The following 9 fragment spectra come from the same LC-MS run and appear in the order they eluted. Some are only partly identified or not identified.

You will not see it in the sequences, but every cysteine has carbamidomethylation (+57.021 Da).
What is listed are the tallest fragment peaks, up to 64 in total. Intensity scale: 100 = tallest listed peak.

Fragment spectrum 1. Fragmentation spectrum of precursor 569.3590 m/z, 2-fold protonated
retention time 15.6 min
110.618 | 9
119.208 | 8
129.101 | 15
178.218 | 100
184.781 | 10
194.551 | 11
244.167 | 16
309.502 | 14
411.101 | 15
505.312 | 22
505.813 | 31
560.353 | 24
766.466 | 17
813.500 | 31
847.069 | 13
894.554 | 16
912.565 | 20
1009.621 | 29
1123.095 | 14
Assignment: KPVGAAK(+114.04)KPK
Probability: 75%
Also possible: KPVGAAKK(+114.04)PK [20%]
Localization is not certain.
Protein: Histone H1.2 (H1-2, P16403)
Position in protein: 130-139
Taxon: Homo sapiens
Fragment annotation (first sequence): y7+ at 813.50, y9+ at 1009.62, parent-H2O++ at 560.35, y9++ at 505.31, y8+ at 912.57, b7+ at 766.47, y2+ at 244.17, b8+ at 894.55, y1-H2O+ at 129.10

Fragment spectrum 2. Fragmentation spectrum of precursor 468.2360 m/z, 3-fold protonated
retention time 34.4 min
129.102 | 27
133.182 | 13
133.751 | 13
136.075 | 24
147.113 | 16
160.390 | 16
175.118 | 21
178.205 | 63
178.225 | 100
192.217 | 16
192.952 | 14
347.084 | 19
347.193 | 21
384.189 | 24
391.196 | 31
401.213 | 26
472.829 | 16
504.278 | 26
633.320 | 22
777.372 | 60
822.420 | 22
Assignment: PGSAAK(+114.04)GSELSER
Probability: 99%
Molecular formula: C56H95N19O23
Protein: Translation initiation factor eIF2B subunit beta (EIF2B2, P49770)
Position in protein: 2-14
Taxon: Homo sapiens
Order not shown by the fragments: P1-A5, G7-S8, S11-E12
Fragment annotation: y7+ at 777.37, y3+ at 391.20, y4+ at 504.28, b5+ at 384.19, y5+ at 633.32, y1+ at 175.12

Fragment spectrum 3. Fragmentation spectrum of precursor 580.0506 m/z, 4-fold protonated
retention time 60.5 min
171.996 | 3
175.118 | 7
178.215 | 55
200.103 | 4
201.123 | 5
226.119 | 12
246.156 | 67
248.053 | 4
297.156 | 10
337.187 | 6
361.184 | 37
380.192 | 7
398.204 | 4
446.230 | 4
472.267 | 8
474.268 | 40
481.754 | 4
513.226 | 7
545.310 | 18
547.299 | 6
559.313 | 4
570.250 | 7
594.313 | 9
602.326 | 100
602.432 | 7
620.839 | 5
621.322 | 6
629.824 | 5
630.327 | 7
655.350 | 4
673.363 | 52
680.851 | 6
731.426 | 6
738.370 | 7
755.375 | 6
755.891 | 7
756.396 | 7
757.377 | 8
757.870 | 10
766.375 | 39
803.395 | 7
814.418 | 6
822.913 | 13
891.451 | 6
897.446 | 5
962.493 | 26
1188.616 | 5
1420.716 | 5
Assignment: K(+114.04)EVKYEAPQATDGLAGALDAR
Probability: 70%
Also possible: KEVK(+114.04)YEAPQATDGLAGALDAR [25%]
Localization is not certain.
Protein: Target of Myb1 membrane trafficking protein (TOM1, O60784)
Position in protein: 382-402
Taxon: Homo sapiens
Fragment annotation (first sequence): y6+ at 602.33, y2+ at 246.16, y7+ at 673.36, y4+ at 474.27, b13++ at 766.38, y3+ at 361.18, b7+ at 962.49, y5+ at 545.31, b14++ at 822.91, internal PQ at 226.12, b13-NH3++ at 757.87, internal APQ at 297.16, b9++ at 594.31, b13-H2O++ at 757.38, internal PQATDG at 570.25, b10++ iso1 at 630.33, y1+ at 175.12, y7++ at 337.19, b6+ at 891.45, b14-NH3++ at 814.42, b10-NH3++ at 621.32, b10++ at 629.82, internal PQAT at 398.20, internal QA at 200.10, y7-H2O+ at 655.35, b7++ at 481.75, b6++ at 446.23

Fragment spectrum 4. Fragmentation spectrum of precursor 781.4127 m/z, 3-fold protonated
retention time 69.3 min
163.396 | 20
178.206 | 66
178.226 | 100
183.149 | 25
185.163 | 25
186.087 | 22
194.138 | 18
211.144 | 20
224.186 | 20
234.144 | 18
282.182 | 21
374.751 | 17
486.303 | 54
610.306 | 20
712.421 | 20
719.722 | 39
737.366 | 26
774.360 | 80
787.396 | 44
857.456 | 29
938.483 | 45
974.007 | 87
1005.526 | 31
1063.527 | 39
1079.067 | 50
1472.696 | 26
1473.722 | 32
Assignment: ANPLAYGISHK(+114.04)AYQIDPTLR
Probability: 90%
Molecular formula: C105H164N30O31
Protein: Activating signal cointegrator 1 complex subunit 3 (ASCC3, Q8N3C0)
Position in protein: 928-947
Taxon: Homo sapiens
Order not shown by the fragments: A1-N2, P3-L4, Y6-A12, Y13-D16, P17-R20
Fragment annotation: y16++ at 974.01, y4+ at 486.30, y18++ at 1079.07, y15++ at 938.48, y18+++ at 719.72, y8+ at 1005.53, b2+ at 186.09, internal PLA at 282.18

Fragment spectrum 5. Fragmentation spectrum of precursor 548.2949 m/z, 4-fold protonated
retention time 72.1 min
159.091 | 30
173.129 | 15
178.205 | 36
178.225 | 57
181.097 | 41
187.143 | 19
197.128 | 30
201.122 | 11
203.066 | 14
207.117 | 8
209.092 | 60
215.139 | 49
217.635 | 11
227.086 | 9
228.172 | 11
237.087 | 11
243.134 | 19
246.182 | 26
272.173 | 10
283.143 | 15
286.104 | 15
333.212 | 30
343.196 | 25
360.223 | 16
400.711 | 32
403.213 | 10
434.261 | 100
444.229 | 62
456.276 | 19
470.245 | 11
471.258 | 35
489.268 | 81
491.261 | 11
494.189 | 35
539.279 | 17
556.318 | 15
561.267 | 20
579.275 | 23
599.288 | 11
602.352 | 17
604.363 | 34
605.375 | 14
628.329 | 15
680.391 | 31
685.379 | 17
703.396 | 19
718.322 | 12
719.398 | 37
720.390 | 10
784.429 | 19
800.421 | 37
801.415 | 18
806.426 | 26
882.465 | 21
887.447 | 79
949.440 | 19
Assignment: EILWRPK(+114.04)EAFSDGITSVK
Probability: 90%
Molecular formula: C99H156N26O30
Protein: Asparagine synthetase [glutamine-hydrolyzing] (ASNS, P08243)
Position in protein: 461-478
Taxon: Homo sapiens
Order not shown by the fragments: E1-I2, L3-F10, G13-I14, V17-K18
Fragment annotation: y4+ at 434.26, a2+ at 215.14, y7+ at 719.40, y6+ at 604.36, b5-H2O+ at 680.39, y3+ at 333.21, immonium W at 159.09, y8+ at 806.43, y2+ at 246.18, b2+ at 243.13, b11+++ at 491.26, y4++ at 217.64, y2-H2O+ at 228.17

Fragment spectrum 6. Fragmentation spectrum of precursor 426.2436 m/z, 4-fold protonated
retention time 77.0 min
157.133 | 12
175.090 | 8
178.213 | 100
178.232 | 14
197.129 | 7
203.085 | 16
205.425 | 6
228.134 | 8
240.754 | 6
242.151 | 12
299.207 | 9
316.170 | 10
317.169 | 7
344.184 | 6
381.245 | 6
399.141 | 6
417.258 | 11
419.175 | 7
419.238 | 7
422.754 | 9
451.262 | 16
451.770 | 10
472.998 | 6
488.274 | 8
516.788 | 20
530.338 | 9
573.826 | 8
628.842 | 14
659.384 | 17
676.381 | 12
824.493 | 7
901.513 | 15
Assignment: MAILQIMK(+114.04)ELNKR
Probability: 99%
Molecular formula: C73H132N22O20S2
Protein: Transcription intermediary factor 1-beta (TRIM28, Q13263)
Position in protein: 297-309
Taxon: Homo sapiens
Order not shown by the fragments: M1-A2, L4-I6, N11-R13
Fragment annotation: y7++ at 516.79, y5+ at 659.38, y6++ at 451.26, b2+ at 203.09, y6+ at 901.51, y9-NH3++ at 628.84, y3+ at 417.26, b3+ at 316.17, y4+ at 530.34, a2+ at 175.09

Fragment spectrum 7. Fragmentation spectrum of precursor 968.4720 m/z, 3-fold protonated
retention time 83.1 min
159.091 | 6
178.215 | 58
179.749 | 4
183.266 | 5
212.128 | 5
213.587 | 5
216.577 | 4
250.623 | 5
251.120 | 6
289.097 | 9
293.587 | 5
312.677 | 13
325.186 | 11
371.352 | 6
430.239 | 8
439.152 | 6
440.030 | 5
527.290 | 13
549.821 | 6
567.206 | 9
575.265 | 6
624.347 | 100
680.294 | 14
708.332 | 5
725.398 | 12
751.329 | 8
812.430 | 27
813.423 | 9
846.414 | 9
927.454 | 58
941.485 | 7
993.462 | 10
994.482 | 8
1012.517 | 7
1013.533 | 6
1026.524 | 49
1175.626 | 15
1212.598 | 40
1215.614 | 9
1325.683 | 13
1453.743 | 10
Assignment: MFCQLAK(+114.04)TCPVQLWVDSTPPPGTR
Probability: 99%
Molecular formula: C127H199N35O37S3
Protein: Cellular tumor antigen p53 (TP53, P04637)
Position in protein: 133-156
Taxon: Homo sapiens
Order not shown by the fragments: M1-C3, T8-V11, P21-R24
Fragment annotation: y6+ at 624.35, y9+ at 927.45, y10+ at 1026.52, y11+ at 1212.60, y8+ at 812.43, b5+ at 680.29, y5+ at 527.29, y12+ at 1325.68, y6++ at 312.68, y7+ at 725.40, internal PVQ at 325.19, b7+ at 993.46, y13+ at 1453.74, b4+ at 567.21, b13++ at 846.41, internal CQ at 289.10, b6+ at 751.33, y4+ at 430.24, immonium W at 159.09, internal AK(+114.04)TC at 575.27, a2+ at 251.12, b3+ at 439.15

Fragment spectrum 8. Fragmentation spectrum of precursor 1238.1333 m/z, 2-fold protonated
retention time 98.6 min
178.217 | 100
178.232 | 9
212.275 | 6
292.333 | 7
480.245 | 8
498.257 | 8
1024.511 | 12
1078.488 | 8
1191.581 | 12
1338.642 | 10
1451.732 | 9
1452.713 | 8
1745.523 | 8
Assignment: (-17.03)-QATTIIADNIIFLSDQTKEK(+114.04)E
Probability: 50%
Also possible: (-17.03)-QATTIIADNIIFLSDQTK(+114.04)EKE [40%]
Localization is not certain.
Protein: Single-stranded DNA-binding protein, mitochondrial (SSBP1, Q04837)
Position in protein: 128-148
Taxon: Homo sapiens
Fragment annotation (first sequence): b10+ at 1024.51, y9+ at 1191.58, y10+ at 1338.64, y11+ at 1451.73, b5-H2O+ at 480.25, b5+ at 498.26, y8+ at 1078.49

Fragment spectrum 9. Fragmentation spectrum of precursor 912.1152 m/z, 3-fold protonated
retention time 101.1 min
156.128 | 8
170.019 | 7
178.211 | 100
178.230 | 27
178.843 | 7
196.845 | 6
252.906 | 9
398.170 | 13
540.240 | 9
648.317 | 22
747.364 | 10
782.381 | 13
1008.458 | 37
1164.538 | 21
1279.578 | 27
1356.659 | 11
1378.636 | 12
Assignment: (-17.03)-QATGGAAK(+114.04)VSQFLVDGVCTVANCVGK
Probability: 90%
Molecular formula: C115H188N34O39S2
Protein: Spartin (SPART, Q8N0X7)
Position in protein: 482-507
Taxon: Homo sapiens
Order not shown by the fragments: Q1-G5, V9-L13, G16-V17, C18-V20, A21-K26
Fragment annotation: y9+ at 1008.46, y12+ at 1279.58, y6+ at 648.32, y11+ at 1164.54, b8+ at 782.38, b5+ at 398.17, y13+ at 1378.64, b7+ at 540.24

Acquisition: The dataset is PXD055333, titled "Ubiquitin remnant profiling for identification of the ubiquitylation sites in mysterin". Species: Homo sapiens. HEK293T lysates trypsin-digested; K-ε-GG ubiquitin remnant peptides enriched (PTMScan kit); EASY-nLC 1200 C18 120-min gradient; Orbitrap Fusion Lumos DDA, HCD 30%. Sample conditions: strain: HEK293T; material: cells; genotype: mysterin RING finger and ATPase mutant (H4014N/K2426A/K2775A) overexpression; extract: K-ε-GG ubiquitin remnant peptide enrichment. The proteins were cleaved with trypsin. MS instrument: Orbitrap Fusion Lumos | fragmentation: HCD.